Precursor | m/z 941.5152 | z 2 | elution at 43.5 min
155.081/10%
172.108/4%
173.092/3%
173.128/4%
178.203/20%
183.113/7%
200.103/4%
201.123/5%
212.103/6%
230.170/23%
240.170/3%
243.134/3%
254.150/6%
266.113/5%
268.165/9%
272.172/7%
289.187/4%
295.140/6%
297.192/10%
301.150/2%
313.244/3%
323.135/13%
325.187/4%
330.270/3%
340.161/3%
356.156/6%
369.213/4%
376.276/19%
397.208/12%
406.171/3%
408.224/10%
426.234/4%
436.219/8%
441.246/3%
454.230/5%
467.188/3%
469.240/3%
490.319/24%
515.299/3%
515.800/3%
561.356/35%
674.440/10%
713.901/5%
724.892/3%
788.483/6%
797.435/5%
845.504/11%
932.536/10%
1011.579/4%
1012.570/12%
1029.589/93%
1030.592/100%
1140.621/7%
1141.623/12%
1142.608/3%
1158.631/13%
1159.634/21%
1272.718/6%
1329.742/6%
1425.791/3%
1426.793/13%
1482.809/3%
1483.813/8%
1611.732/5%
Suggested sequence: VTAQGPGLEPSGNIANK[TMT6plex], 99%
Elemental formula: C78[13C]4H137N22[15N]O27
Calculated monoisotopic mass: 1881.0159 Da
Error: -0.0 ppm
Intensity explained: 70%
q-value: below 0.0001
Protein match: Filamin-A (Flna, Q8BTM8)
Residues the ladder does not order: V1-T2, A3-Q4, P6-L8
Fragment annotation:
| m/z | ion |
|---|---|
| 1030.592 | y8 iso1 |
| 1029.589 | y8 |
| 561.356 | y3 |
| 490.319 | y2 |
| 230.170 | whole tag |
| 376.276 | y1 |
| 1158.631 | y9 |
| 1012.570 | y8-NH3 |
| 397.208 | int(PGLE) |
| 845.504 | y6 |
| 155.081 | int(GP) |
| 674.440 | y4 |
| 932.536 | y7 |
| 268.165 | int(PGL) |
| 1140.621 | y9-H2O |
| 183.113 | b2-H2O |
| 212.103 | int(GPG) |
| 356.156 | int(PSGN) |
| 254.150 | b3-H2O |
| 788.483 | y5 |
| 201.123 | b2 |
| 172.108 | int(AQ-CO) |
| 173.128 | a2 |
| 1011.579 | y8-H2O |
| 200.103 | int(AQ) |
| 325.187 | int(GPGL) |
| 173.092 | int(TA) |
| 469.240 | int(PSGNI) |
| 1425.791 | y12 |
| 243.134 | int(LE) |
| 1482.809 | y13 |
| 340.161 | int(QGPG) |
| 515.299 | y8^2+ |
| 301.150 | int(TAQ) |

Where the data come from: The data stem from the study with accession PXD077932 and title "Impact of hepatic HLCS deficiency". This sample is of Mus musculus origin. Protease: trypsin. Fragmentation by HCD; spectra measured on Orbitrap Fusion Lumos.